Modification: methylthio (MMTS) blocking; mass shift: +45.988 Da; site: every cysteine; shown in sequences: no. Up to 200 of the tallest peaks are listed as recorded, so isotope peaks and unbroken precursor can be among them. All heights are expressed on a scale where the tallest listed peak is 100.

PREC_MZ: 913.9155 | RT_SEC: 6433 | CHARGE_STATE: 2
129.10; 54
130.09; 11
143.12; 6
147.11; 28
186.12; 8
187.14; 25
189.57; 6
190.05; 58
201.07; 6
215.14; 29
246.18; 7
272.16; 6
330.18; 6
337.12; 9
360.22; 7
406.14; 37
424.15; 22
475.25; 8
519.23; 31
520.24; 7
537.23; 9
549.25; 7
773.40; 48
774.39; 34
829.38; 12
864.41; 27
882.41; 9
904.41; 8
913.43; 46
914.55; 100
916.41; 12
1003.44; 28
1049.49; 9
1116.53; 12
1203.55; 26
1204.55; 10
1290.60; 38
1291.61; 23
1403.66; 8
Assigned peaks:
147.11 → y_1 +K
829.38 → y_8
916.41 → y_9 +S
1003.44 → y_10 +S
1116.53 → y_11 +L
1203.55 → y_12 +S
1290.60 → y_13 +S
1403.66 → y_14 +L
190.05 → b_1 +[Acetyl]-M[Oxidation]
337.12 → b_2 +F
424.15 → b_3 +S
537.23 → b_4 +L
129.10 → y_1-H2O
130.09 → y_1-NH3
406.14 → b_3-H2O
519.23 → b_4-H2O
1204.55 → y_12 13C
1291.61 → y_13 13C
Call: [Acetyl]-M[Oxidation]FSLSSLSSSGGHSEQK
Confidence in the match: near certain, 99%
Modified residues: acetylation on the N-terminus and oxidation on M1; Molecular formula: C75H119N21O30S; Theoretical neutral mass: 1825.8152 Da; Precursor error: +0.7 ppm; Explained intensity: 51%; From protein: Arrestin-related trafficking adapter 5 (ART5, P53244); Residues: 1-17; Species: Saccharomyces cerevisiae; Measured neutral mass: 1825.816 Da

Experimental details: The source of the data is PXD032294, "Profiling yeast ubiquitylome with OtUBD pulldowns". Biological source: Saccharomyces cerevisiae. Sample details: material: whole cell lysate, affinity pulldown eluate; medium: YPD; time: mid-exponential phase. Protease: trypsin. Acquisition was done on Q Exactive.